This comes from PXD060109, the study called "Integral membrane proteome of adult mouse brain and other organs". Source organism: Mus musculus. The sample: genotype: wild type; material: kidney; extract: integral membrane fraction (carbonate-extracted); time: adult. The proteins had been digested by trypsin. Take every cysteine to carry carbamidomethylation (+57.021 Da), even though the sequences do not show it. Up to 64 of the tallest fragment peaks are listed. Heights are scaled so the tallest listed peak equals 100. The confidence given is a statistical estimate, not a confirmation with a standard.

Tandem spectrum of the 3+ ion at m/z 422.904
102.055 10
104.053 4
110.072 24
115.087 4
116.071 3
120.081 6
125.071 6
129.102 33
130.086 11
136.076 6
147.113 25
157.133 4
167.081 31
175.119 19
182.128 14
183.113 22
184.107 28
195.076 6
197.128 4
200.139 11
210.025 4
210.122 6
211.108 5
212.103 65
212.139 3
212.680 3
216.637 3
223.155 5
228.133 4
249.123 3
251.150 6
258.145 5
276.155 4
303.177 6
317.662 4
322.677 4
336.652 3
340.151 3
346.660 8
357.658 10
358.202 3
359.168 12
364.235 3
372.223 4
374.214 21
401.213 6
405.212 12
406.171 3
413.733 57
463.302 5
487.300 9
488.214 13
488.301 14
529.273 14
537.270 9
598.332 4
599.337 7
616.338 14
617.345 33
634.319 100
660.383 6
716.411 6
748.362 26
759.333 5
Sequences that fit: {"HLLVM[+15.9949]KGAPER": "90%"}
Molecular formula: C55H95N17O15S
Matched intensity: 12%
Backbone bonds with an ion: 6 of 10
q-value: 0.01
Observed mass: 1265.690 Da
Peaks accounted for:
102.055 10 imm E
104.053 4 imm M
110.072 24 imm H
115.087 4 none
116.071 3 none
120.081 6 none
125.071 6 none
129.102 33 none
130.086 11 none
136.076 6 none
147.113 25 none
157.133 4 none
167.081 31 none
175.119 19 y1
182.128 14 none
183.113 22 none
184.107 28 none
195.076 6 none
197.128 4 none
200.139 11 none
210.025 4 none
210.122 6 none
211.108 5 none
212.103 65 none
212.139 3 none
212.680 3 none
216.637 3 none
223.155 5 a2
228.133 4 none
249.123 3 none
251.150 6 b2
258.145 5 none
276.155 4 none
303.177 6 none
317.662 4 none
322.677 4 none
336.652 3 none
340.151 3 none
346.660 8 none
357.658 10 none
358.202 3 none
359.168 12 none
364.235 3 b3
372.223 4 none
374.214 21 none
401.213 6 y3
405.212 12 none
406.171 3 none
413.733 57 none
463.302 5 b4
487.300 9 none
488.214 13 none
488.301 14 none
529.273 14 y5
537.270 9 none
598.332 4 none
599.337 7 none
616.338 14 none
617.345 33 none
634.319 100 none
660.383 6 none
716.411 6 none
748.362 26 none
759.333 5 none